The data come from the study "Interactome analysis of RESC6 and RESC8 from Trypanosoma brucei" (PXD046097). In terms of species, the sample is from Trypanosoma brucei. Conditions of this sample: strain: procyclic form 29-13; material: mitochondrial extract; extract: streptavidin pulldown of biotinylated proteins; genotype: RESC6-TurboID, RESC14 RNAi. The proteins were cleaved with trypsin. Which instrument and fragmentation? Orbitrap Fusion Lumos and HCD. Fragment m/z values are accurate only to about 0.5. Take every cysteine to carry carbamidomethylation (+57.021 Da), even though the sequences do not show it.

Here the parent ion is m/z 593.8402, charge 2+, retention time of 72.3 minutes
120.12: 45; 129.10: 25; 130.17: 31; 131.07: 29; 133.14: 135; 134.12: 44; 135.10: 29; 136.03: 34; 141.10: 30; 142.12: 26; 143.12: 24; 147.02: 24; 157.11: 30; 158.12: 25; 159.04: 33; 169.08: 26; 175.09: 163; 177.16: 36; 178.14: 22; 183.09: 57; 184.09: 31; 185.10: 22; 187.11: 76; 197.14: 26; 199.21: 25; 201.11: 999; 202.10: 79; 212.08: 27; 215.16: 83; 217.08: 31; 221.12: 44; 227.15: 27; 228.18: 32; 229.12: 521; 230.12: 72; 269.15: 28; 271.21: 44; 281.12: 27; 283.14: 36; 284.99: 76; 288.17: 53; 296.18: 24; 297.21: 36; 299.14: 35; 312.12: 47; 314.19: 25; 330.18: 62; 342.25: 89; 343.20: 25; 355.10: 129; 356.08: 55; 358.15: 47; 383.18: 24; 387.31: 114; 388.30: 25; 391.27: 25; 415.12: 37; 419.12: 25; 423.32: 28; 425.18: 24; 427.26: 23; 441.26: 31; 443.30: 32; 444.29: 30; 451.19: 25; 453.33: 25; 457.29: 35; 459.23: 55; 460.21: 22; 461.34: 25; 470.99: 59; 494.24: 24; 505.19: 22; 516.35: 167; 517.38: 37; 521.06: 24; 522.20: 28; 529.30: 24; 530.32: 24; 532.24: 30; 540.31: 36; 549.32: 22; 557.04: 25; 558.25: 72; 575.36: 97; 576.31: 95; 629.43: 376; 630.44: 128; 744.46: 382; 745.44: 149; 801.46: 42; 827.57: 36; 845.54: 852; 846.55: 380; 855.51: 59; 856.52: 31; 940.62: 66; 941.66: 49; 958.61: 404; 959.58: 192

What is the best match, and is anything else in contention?
DLLTDIEVLR
Confidence: 99%
Also possible: none close

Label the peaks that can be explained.
| m/z | ion |
|---|---|
| 175.09 | y1 |
| 288.17 | y2 |
| 387.31 | y3 |
| 516.35 | y4 |
| 629.43 | y5 |
| 744.46 | y6 |
| 845.54 | y7 |
| 958.61 | y8 |
| 229.12 | b2 |
| 342.25 | b3 |
| 443.30 | b4 |
| 558.25 | b5 |
| 157.11 | y1-H2O |
| 271.21 | y2-NH3 |
| 940.62 | y8-H2O |
| 425.18 | b4-H2O |
| 540.31 | b5-H2O |
| 201.11 | a2 |
| 388.30 | y3 13C |
| 517.38 | y4 13C |
| 630.44 | y5 13C |
| 745.44 | y6 13C |
| 846.55 | y7 13C |
| 959.58 | y8 13C |

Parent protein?
Uncharacterized protein (Tb09.211.1900, Q38DW4), residues 155 to 164.

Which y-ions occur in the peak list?
y1, y2, y3, y4, y5, y6, y7 and y8.

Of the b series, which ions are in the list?
b2, b3, b4 and b5.